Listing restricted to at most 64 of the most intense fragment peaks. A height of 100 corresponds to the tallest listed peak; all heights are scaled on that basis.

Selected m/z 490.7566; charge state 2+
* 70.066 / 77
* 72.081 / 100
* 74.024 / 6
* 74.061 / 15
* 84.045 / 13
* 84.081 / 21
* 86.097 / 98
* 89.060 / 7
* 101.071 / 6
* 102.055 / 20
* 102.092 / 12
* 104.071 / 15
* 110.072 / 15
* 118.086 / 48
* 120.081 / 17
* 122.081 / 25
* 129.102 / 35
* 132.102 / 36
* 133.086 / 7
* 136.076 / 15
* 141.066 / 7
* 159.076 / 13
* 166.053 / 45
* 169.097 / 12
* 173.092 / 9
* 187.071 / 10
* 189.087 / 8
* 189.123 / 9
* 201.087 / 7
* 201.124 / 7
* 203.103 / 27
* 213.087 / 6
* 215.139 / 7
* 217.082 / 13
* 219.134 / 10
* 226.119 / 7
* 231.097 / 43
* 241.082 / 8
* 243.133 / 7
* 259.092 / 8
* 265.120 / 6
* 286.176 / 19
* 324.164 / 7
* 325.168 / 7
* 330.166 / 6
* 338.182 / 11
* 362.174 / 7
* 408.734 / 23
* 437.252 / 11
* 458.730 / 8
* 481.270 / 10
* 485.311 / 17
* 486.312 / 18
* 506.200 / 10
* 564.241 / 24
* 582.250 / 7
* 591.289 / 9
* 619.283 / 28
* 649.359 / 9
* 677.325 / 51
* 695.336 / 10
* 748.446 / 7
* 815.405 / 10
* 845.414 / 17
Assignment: EEVSHIPAV (prob. 0.99)
Modified residues: none
Elemental formula: C43H69N11O15
Monoisotopic mass: 979.4975 Da
Mass error: +1.2 ppm
Explained intensity: 52%
Backbone bonds with an ion: 5 of 8
Taxon: Homo sapiens
Interpreted peaks:
ion	m/z
y1+	118.09
y2+	189.12
y3+	286.18
b2+	259.09
b5+	582.25
b6+	695.34
b2-H2O+	241.08
b5-H2O+	564.24
b6-H2O+	677.33
b8-H2O+	845.41
a1+	102.06
a2+	231.10
a3+	330.17
internal-PA	169.10
internal-VSH	324.16
internal-SHI	338.18
internal-VSHI	437.25
Imm-P	70.07
Imm-V	72.08
Imm-E-H2O	84.05
Imm-L/I	86.10
Imm-H	110.07

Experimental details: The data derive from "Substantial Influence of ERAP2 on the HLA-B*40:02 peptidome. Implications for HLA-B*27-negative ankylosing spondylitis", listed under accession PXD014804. The analysed material came from Homo sapiens. Recorded for this sample: strain: HMy2.C1R transfected with HLA-B*40:02; material: B lymphoblastoid cells; extract: HLA class I-bound peptides (W6/32 immunoaffinity, acid elution). A protease was not used on the sample before the peptides were measured. Measured on Q Exactive (HCD).